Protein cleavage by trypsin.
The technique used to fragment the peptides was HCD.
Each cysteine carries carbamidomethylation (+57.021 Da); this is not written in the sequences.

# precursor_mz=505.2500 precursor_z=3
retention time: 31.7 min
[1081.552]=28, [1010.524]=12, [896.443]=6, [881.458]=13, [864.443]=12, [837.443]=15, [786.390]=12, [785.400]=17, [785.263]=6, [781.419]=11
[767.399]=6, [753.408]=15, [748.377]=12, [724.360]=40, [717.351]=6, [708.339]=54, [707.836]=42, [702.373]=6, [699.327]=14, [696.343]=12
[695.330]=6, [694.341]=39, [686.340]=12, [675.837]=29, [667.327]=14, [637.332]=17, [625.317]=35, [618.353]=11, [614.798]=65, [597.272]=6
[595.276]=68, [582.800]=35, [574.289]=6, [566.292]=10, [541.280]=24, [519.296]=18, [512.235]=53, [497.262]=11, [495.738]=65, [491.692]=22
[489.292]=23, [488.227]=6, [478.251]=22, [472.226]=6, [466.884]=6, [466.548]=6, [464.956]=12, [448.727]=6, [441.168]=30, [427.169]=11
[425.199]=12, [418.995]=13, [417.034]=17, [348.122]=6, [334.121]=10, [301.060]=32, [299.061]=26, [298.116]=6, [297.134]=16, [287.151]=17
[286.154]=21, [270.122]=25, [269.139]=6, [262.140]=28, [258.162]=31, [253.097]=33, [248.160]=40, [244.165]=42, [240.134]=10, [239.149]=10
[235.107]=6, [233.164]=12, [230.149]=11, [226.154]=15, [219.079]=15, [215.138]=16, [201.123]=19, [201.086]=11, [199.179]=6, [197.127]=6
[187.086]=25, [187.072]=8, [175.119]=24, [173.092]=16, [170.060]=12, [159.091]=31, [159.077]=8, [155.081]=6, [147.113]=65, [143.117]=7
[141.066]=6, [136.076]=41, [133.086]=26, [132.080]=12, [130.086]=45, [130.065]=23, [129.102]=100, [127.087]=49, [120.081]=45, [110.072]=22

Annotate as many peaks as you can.
y1 +K 147.113
y2 +D 262.140
y3 +Y 425.199
y4 +S 512.235
y5 +I 625.317
y6 +K 753.408
y8 +EQ 1010.524
y9 +A 1081.552
y9++ 541.280
y10++ +M[+15.9949] 614.798
y11++ +W 707.836
y11+++ 472.226
b2 +VW 286.154
y1-H2O 129.102
y1-NH3 130.086
y7-NH3 864.443
y10-CH4SO++ 582.800
y11-CH4SO++ 675.837
y11-NH3++ 699.327
a2 258.162
int M[+15.9949]AE 348.122
immonium Y 136.076
immonium W 159.091
y11++ isotope 708.339

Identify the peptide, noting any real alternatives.
VWM[+15.9949]AEQKISYDK - 99%